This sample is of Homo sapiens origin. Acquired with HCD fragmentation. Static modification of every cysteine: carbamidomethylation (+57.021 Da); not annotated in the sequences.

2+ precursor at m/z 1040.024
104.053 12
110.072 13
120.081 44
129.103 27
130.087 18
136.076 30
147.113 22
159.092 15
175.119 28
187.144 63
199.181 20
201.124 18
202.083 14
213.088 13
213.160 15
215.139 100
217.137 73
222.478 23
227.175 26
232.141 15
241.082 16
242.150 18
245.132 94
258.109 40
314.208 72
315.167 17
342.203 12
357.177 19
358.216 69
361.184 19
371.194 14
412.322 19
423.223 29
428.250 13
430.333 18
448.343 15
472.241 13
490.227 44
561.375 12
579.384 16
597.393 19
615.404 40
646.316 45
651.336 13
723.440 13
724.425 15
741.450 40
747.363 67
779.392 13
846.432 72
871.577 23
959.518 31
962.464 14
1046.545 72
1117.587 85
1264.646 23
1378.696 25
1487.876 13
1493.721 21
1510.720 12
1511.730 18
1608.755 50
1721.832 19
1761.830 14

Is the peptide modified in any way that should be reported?
Yes, modified as follows: deamidation on Q17.

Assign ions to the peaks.
| m/z | ion |
|---|---|
| 104.05 | imm(M) |
| 120.08 | imm(F) |
| 175.12 | y1+ |
| 199.18 | int. IL-CO |
| 201.12 | int. SI |
| 213.16 | int. IV |
| 217.14 | a2+ |
| 227.18 | int. IL |
| 232.14 | y2+ |
| 245.13 | b2+ |
| 314.21 | int. IVT |
| 342.20 | int. LLD |
| 358.22 | b3+ |
| 361.18 | y3+ |
| 490.23 | y4+ |
| 646.32 | y6+ |
| 747.36 | y7+ |
| 846.43 | y8+ |
| 959.52 | y9+ |
| 962.46 | b8+ |
| 1046.55 | y10+ |
| 1117.59 | y11+ |
| 1264.65 | y12+ |
| 1378.70 | y13+ |
| 1493.72 | y14+ |
| 1608.76 | y15+ |
| 1721.83 | y16+ |

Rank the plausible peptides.
MILLDDNFASIVTGVEQ[+0.9840]GR - secure

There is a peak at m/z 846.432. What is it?
Peak m/z 846.432 -> y8+: the last 8 residues (VTGVEQGR), charge 1+.

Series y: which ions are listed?
y1, y2, y3, y4, y6, y7, y8, y9, y10, y11, y12, y13, y14, y15 and y16.